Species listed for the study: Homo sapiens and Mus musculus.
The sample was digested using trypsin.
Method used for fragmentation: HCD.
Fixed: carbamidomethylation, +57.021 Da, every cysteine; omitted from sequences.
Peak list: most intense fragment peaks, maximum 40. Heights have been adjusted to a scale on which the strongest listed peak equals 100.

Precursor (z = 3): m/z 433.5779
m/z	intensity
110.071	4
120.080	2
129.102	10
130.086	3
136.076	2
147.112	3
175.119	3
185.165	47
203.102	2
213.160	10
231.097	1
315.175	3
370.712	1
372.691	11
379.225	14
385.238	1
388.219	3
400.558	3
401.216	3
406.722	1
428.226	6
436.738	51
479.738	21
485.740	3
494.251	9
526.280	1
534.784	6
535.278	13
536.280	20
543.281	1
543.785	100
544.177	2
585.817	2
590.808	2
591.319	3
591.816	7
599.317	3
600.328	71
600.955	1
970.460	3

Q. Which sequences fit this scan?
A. VIVDDRGRPSGK, 0.99

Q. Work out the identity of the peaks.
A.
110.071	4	n/a
120.080	2	n/a
129.102	10	y1-H2O
130.086	3	y1-NH3
136.076	2	n/a
147.112	3	y1
175.119	3	n/a
185.165	47	a2
203.102	2	n/a
213.160	10	b2
231.097	1	n/a
315.175	3	n/a
370.712	1	y7-NH3^2
372.691	11	n/a
379.225	14	y7^2
385.238	1	n/a
388.219	3	y4
400.558	3	n/a
401.216	3	n/a
406.722	1	n/a
428.226	6	y8-NH3^2
436.738	51	y8^2
479.738	21	n/a
485.740	3	y9-NH3^2
494.251	9	y9^2
526.280	1	n/a
534.784	6	y10-H2O^2
535.278	13	y10-NH3^2
536.280	20	n/a
543.281	1	n/a
543.785	100	y10^2
544.177	2	n/a
585.817	2	n/a
590.808	2	n/a
591.319	3	y11-H2O^2
591.816	7	y11-NH3^2
599.317	3	n/a
600.328	71	y11^2
600.955	1	n/a
970.460	3	y9-NH3

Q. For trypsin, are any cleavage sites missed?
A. 1, C-terminal to R6.

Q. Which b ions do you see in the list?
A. b2.